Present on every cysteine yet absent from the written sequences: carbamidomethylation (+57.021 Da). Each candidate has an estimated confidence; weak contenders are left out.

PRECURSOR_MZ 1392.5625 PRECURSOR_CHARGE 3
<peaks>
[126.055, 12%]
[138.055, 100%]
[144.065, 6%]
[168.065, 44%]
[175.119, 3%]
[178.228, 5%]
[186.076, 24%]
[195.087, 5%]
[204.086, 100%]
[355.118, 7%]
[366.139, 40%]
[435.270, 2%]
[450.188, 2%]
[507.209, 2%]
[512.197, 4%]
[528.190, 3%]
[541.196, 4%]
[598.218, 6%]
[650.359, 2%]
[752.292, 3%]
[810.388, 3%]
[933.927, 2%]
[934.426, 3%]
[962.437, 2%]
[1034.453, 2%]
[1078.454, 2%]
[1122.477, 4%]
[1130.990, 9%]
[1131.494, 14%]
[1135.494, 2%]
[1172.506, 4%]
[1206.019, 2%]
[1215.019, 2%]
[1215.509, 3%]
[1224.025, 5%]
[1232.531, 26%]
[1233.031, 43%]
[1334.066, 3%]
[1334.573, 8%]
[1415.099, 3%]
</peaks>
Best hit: GHCWGPGPTQCVNCSQFLR, glycosylated (about 1915 Da of glycan, composition uncertain) [fairly confident, 90%]
Peak assignments: y1 at 175.119; y3 at 435.270; y5 at 650.359; y6 at 810.388; b2 at 195.087; b3 at 355.118; b4 at 541.196; b5 at 598.218; b7 at 752.292; b10 at 1078.454; oxonium HexNAc fragment at 138.055; oxonium HexNAc fragment at 144.065; oxonium HexNAc-2H2O at 168.065; oxonium HexNAc-H2O at 186.076; oxonium HexNAc at 204.086; oxonium HexHexNAc at 366.139; oxonium HexHexNAcFuc at 512.197; oxonium Hex2HexNAc at 528.190; Y0(2+) at 1130.990; Y1(2+) at 1232.531; Y2(2+) at 1334.066; Y3(2+) at 1415.099; Y0(2+) M+1 at 1131.494; Y1(2+) M+1 at 1233.031; Y2(2+) M+1 at 1334.573

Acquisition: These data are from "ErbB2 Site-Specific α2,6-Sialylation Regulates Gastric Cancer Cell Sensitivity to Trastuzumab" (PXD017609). In terms of species, the sample is from Homo sapiens. The sample: material: ErbB2 immunoprecipitate, gel band. The protein sample was treated with trypsin for digestion. The measurements used Orbitrap Fusion as the mass spectrometer and HCD for fragmentation.